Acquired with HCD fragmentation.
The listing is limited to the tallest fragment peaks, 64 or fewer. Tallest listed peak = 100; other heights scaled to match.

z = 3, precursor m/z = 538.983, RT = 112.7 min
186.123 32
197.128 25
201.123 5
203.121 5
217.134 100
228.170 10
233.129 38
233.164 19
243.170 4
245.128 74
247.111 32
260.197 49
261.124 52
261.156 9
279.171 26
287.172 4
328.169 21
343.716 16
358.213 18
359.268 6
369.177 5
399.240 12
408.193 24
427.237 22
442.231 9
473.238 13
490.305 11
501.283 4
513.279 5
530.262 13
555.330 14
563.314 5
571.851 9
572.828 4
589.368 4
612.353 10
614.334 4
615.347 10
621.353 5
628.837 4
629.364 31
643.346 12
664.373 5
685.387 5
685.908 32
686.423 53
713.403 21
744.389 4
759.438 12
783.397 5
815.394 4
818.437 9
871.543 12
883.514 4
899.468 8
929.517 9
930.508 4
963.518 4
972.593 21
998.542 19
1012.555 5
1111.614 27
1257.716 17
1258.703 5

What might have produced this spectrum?
PFLN[Deamidated]GLTGKPVMVKL (99%)

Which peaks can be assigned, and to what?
{"internal GK": 186.123, "internal PV": 197.128, "a2": 217.134, "internal VK": 228.170, "y2-NH3": 243.170, "b2": 245.128, "y2": 260.197, "internal TGK": 287.172, "internal PVM": 328.169, "y6(2+)": 343.716, "b3": 358.213, "y3": 359.268, "internal PVMV": 427.237, "b4": 473.238, "y4": 490.305, "b5": 530.262, "internal PVMVK": 555.330, "b11(2+)": 563.314, "y11(2+)": 571.851, "y5": 589.368, "a6": 615.347, "b12(2+)": 628.837, "y12(2+)": 629.364, "b6": 643.346, "y13(2+)": 685.908, "y6": 686.423, "b7": 744.389, "y14(2+)": 759.438, "b8-H2O": 783.397, "y8": 871.543, "b9": 929.517, "y9": 972.593, "y12": 1257.716}

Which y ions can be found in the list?
y2, y3, y4, y5, y6, y8, y9, y11, y12, y13 and y14.

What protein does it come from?
Small nuclear ribonucleoprotein F (SNRPF, P62306), residues 9 to 23.

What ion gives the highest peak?
It is a2 at m/z 217.134: the first 2 residues (PF), charge 1+, minus CO.

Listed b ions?
b2, b3, b4, b5, b6, b7, b9, b11 and b12.